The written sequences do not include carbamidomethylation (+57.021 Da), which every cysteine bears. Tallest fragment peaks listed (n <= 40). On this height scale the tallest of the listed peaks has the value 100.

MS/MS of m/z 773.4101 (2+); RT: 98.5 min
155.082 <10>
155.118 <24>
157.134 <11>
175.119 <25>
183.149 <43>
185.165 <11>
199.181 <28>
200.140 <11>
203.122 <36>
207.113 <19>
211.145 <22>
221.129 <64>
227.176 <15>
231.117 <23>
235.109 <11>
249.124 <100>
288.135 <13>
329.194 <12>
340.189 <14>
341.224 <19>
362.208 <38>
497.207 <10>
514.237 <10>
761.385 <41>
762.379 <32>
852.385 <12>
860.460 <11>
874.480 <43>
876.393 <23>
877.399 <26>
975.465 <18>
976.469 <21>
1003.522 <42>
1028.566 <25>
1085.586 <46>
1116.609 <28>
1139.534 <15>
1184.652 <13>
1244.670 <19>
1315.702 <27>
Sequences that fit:
#1 VMAGALEGEIFVGPR (99%)
PTMs: none
Chemical formula: C69H112N18O20S
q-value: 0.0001
Source protein: ARP1 actin-related protein 1-like protein A (732868, Q1HQC8)
Protein positions: 47-61
Precursor neutral mass: 1544.806 Da
Annotation: y1 +R (175.119), y3 +GP (329.194), y8 (874.480), y9 +E (1003.522), y10 +L (1116.609), y12 +GA (1244.670), y13 +A (1315.702), b2 +VM (231.117), a2 (203.122)
Likely co-fragmented peptide: TFLVGPAVGDTIEVK (2+), giving b2 (249.124), b3 (362.208), y10 (1028.566), y11 (1085.586), y12 (1184.652)

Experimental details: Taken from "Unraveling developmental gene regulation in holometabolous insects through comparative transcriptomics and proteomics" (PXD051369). The material is from Bombyx mori. Proteins were cut into peptides with trypsin. Acquired on Orbitrap Exploris 480 with HCD.